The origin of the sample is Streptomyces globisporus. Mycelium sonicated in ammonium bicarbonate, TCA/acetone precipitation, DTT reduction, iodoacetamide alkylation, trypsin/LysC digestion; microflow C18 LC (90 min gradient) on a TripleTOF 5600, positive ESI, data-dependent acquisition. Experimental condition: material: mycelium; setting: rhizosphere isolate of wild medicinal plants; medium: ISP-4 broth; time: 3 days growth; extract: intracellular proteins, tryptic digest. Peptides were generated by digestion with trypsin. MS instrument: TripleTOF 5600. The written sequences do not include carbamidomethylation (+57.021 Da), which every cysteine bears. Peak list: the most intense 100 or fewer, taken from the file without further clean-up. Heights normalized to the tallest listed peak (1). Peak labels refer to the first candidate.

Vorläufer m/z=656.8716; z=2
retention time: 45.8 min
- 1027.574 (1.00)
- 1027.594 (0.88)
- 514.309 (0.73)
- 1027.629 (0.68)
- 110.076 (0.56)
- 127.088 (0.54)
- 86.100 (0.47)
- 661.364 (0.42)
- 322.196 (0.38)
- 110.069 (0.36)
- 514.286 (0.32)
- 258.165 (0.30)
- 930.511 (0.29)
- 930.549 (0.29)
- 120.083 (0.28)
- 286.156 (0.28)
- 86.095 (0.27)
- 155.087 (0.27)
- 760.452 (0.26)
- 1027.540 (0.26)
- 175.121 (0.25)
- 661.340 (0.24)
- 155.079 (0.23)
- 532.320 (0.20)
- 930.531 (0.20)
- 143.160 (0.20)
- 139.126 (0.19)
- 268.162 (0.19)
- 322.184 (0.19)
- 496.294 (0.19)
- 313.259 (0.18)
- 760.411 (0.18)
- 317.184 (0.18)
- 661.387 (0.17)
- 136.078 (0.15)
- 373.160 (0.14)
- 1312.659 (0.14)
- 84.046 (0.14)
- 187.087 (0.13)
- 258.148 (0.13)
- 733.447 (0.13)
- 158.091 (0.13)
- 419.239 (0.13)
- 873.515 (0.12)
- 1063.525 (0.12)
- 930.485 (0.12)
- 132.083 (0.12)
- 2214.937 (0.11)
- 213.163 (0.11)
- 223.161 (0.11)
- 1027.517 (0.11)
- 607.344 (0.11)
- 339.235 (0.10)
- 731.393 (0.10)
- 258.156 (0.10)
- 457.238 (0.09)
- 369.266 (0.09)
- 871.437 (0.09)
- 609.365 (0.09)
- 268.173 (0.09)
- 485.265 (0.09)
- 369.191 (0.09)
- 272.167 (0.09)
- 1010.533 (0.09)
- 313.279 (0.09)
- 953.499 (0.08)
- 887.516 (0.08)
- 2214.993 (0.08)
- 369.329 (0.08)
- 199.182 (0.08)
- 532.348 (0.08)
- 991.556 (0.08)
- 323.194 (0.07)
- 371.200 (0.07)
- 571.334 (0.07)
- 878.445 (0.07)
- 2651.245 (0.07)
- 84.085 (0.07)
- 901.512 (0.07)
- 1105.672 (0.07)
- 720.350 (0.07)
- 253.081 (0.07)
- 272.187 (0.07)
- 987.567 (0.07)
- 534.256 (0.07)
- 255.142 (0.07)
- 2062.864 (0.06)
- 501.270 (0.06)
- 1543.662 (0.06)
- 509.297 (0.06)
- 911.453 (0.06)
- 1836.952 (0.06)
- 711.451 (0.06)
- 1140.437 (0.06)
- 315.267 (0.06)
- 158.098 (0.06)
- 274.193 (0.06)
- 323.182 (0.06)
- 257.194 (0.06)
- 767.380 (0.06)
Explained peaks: y9 (1027.59); y9^2 (514.31); y5 (661.36); y8 (930.55); imm F (120.08); b2 (286.16); imm L/I (86.10); y1 (175.12); y4 (532.32); y5-H2O^2 (322.18); y1-NH3 (158.09); y3 (419.24); y7 (873.52); y10^2 (607.34); a2 (258.16); internal PGLVEL (609.37); y2 (272.17); y2-NH3 (255.14)
Candidate sequences:
1. VWPGLVELFPR - 0.99
Formula: C65H97N15O14
Calculated monoisotopic mass: 1311.7339 Da
Precursor error: -4.0 ppm
Share of listed intensity explained: 26%
Backbone bonds with an ion: 9 of 10
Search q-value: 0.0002
Measured neutral mass: 1311.729 Da
Residues the ladder does not order: L5-V6